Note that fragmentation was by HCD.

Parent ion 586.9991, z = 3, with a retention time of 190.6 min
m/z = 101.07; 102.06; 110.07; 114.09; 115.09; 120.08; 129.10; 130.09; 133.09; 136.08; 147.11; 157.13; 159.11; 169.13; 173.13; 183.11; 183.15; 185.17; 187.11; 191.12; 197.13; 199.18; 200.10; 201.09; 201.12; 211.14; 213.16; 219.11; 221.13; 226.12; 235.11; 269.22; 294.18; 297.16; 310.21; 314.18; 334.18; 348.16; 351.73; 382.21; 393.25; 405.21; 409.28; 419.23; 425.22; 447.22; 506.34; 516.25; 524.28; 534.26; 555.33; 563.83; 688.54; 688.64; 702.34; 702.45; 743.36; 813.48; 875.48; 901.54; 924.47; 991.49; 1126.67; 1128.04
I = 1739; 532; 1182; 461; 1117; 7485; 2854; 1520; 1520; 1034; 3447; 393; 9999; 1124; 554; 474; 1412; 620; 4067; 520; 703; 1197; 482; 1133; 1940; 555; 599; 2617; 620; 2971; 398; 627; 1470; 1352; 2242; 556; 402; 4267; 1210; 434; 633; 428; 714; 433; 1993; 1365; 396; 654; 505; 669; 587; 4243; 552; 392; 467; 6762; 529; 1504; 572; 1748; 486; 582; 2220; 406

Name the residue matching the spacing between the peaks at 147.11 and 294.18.
Measured gap 147.07 versus residue mass 147.07: a match to phenylalanine (F).

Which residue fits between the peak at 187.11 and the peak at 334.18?
The residue mass of phenylalanine (F) is 147.07, which matches the gap of 147.07.

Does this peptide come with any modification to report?
No reportable modification.

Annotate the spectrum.
101.07 Q immonium, 102.06 E immonium, 120.08 F immonium, 129.10 y1-H2O, 130.09 y1-NH3, 147.11 y1, 159.11 a2, 185.17 int. VL-CO, 187.11 b2, 191.12 int. FA-CO, 197.13 y3^2, 200.10 int. QA, 201.09 int. AE, 213.16 int. VL, 219.11 int. FA, 226.12 int. PQ, 294.18 y2, 297.16 int. PQA, 310.21 int. PVL, 334.18 b3, 348.16 int. FAE, 351.73 y6^2, 393.25 y3, 405.21 b4, 409.28 int. PVLV, 425.22 int. PQAQ, 447.22 int. VFAE, 506.34 y4, 516.25 b5-H2O, 534.26 b5, 555.33 y10-NH3^2, 563.83 y10^2, 702.45 y6, 813.48 y7-NH3, 901.54 y8, 1126.67 y10

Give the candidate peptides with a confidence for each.
SVFAEVPQAQPVLVFK
Estimated confidence: 99%

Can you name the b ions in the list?
b2, b3, b4 and b5.

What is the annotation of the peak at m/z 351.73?
m/z 351.73, ion y6^2, the last 6 residues (PVLVFK), charge 2+.

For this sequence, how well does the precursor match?
Error in ppm: +2.2 (calculated m/z 586.9978).